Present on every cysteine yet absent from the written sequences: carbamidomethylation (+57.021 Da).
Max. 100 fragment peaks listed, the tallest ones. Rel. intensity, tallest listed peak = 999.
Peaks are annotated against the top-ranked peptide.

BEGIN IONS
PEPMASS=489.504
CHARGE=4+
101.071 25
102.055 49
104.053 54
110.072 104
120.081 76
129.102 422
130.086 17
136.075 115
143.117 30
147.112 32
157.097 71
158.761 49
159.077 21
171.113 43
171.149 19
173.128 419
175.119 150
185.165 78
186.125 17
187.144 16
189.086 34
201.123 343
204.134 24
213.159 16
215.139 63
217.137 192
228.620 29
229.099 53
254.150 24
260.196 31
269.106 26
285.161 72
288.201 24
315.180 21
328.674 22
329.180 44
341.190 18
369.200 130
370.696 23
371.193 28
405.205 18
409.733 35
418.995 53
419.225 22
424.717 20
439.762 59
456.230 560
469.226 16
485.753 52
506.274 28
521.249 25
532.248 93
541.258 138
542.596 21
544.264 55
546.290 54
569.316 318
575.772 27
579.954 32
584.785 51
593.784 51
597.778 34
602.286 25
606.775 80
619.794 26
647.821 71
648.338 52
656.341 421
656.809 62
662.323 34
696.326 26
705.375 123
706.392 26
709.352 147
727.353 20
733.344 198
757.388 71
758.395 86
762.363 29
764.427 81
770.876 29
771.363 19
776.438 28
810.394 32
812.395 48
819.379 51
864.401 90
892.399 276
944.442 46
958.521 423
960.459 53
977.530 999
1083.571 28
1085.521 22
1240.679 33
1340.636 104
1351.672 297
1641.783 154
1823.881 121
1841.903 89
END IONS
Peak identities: 456.230 (y4) | 656.341 (y6) | 173.128 (a2) | 201.123 (b2) | 569.316 (y5) | 1641.783 (y16) | 175.119 (y1) | 369.200 (y3) | 1823.881 (y18-H2O) | 1340.636 (y13) | 110.072 (H immonium) | 1841.903 (y18) | 285.161 (y5^2+) | 757.388 (y7) | 593.784 (y12-NH3^2+) | 812.395 (y16-H2O^2+) | 228.620 (y4^2+) | 770.876 (y15^2+) | 762.363 (y15-NH3^2+) | 602.286 (y12^2+) | 328.674 (y6^2+) | 727.353 (y14^2+)
What it could be:
* ISLTSLHSASSNTSLSGHR, probability 0.99
Modifications: none
Elemental formula: C80H135N27O30
Bond coverage: 13 of 18
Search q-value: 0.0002
Protein match: SH3KBP1-binding protein 1 (SHKBP1, Q8TBC3)
Measured neutral mass: 1953.987 Da

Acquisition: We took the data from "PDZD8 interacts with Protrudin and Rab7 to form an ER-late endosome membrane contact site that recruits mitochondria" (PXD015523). Species sampled: Homo sapiens. Sample details: strain: HCT116; material: cells; treatment: DSP crosslinking; extract: immunoprecipitation, on-bead tryptic digest. Proteins were proteolysed with trypsin. Note that the instrument was Q Exactive Plus. Fragments with a clear isotope pattern were recalculated as singly charged ions.